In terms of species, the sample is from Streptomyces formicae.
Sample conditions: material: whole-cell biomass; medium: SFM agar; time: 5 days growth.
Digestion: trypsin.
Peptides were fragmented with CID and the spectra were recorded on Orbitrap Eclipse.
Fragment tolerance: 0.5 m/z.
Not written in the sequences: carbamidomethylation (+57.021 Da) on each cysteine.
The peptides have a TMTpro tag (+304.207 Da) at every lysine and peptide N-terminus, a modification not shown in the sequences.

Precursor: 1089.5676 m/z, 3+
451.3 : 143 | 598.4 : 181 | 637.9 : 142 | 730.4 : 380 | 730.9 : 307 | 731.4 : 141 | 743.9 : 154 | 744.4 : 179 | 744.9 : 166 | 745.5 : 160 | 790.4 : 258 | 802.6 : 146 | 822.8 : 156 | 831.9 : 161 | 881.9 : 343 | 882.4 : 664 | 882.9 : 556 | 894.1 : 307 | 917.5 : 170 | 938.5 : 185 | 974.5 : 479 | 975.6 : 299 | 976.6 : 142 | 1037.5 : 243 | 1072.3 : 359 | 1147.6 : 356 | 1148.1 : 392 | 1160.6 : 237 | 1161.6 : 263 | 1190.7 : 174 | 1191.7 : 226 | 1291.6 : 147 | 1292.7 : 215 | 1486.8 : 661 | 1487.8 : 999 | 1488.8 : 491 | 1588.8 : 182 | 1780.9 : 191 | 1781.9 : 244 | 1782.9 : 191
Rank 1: DAITSGLEVTWTTTPTQWGN(deam)GFFK
Probability: 90%
Mods: deamidation on N20; Elemental formula: C138[13C]14H226N30[15N]4O45; Monoisotopic mass: 3265.6792 Da; Mass error: +0.5 ppm; Bonds covered: 10 of 23; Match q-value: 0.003; Protein: Catalase-peroxidase (katG, A0A291Q0V3); Residues: 313-336; Species: Streptomyces formicae; Observed mass: 3265.681 Da
Fragment annotation:
ion	m/z
y1+	451.3
y2+	598.4
y10++	743.9
b12++	790.4
y4+	802.6
b13-H2O++ or b13-NH3++	831.9
b14-H2O++	881.9
y5+	917.5
y6+	974.5
y6+ isotope	975.6
b18++	1147.6
y7+	1160.6
b9+	1190.7
b10+	1291.6
y10+	1486.8
b14+	1780.9
b14+ isotope	1781.9